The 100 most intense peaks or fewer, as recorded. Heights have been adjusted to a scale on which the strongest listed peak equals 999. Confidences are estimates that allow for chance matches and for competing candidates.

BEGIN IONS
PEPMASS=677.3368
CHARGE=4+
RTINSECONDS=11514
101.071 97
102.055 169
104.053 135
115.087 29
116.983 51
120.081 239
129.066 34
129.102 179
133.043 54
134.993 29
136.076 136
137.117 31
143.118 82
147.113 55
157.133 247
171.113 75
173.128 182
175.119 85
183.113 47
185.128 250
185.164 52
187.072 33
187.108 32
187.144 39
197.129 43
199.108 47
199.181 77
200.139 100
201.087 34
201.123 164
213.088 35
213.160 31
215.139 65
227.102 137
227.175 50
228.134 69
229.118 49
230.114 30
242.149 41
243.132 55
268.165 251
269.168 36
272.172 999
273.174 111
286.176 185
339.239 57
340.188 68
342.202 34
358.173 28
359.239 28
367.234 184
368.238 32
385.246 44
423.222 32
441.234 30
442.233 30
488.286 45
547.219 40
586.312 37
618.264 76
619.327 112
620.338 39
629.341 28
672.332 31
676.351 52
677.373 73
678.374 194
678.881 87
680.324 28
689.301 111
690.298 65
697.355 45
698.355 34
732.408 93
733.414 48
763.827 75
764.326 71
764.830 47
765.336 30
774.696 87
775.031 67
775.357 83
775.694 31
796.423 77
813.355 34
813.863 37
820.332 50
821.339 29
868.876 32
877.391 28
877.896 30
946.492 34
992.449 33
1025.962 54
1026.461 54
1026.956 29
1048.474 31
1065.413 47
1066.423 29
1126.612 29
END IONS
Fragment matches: 175.119: y1 +R; 272.172: y2 +P; 547.219: y4 +C(cam)D; 618.264: y5 +A; 689.301: y6 +A; 820.332: y7 +M; 1065.413: y9 +NM; 763.827: y13²⁺; 813.355: y14²⁺ +V; 877.391: y15²⁺ +Q; 1048.474: y18²⁺ +LTQ; 774.696: y20³⁺ +PE; 185.128: b2 +AL; 286.176: b3 +T; 385.246: b4 +V; 868.876: y15-NH3²⁺; 268.165: b3-H2O; 367.234: b4-H2O; 157.133: a2; 173.128: internal TV-CO; 183.113: internal TV-H2O; 187.072: internal DA; 187.144: internal LT-CO; 197.129: internal VP; 199.108: internal PE-CO; 200.139: internal AK; 201.123: internal TV; 213.088: internal DP; 215.139: internal LT; 227.102: internal PE; 228.134: internal QV; 230.114: internal TQ; 243.132: internal EL; 340.188: internal PEL; 358.173: internal TQQ; 441.234: internal PELT; 101.071: imm Q; 102.055: imm E; 104.053: imm M; 120.081: imm F; 133.043: imm C(cam); 269.168: b3-H2O isotope; 273.174: y2 isotope; 368.238: b4-H2O isotope; 690.298: y6 isotope; 764.326: y13²⁺ isotope; 764.830: y13²⁺ 2nd isotope; 765.336: y13²⁺ 3rd isotope; 775.031: y20³⁺ isotope; 813.863: y14²⁺ isotope; 821.339: y7 isotope; 877.896: y15²⁺ isotope; 1066.423: y9 isotope
Peptide matches:
1. ALTVPELTQQVFDAKNMMAAC(cam)DPR, probability 0.99
Modifications: carbamidomethylation on C21
Calculated mass: 2705.2975 Da
Error: +7.6 ppm
Explained intensity: 67%
Bond coverage: 14 of 23
Protein: Tubulin beta chain (TUBB, P07437)
Stretches of unproven order: A1-L2, P5-E6, L7-Q9, F12-K15, N16-M17, C21-D22

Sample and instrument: Taxon: Homo sapiens. Sample conditions: material: breast tumour tissue (FFPE) spiked with super-SILAC mix. The proteins were cleaved with trypsin. The fragmentation method was HCD.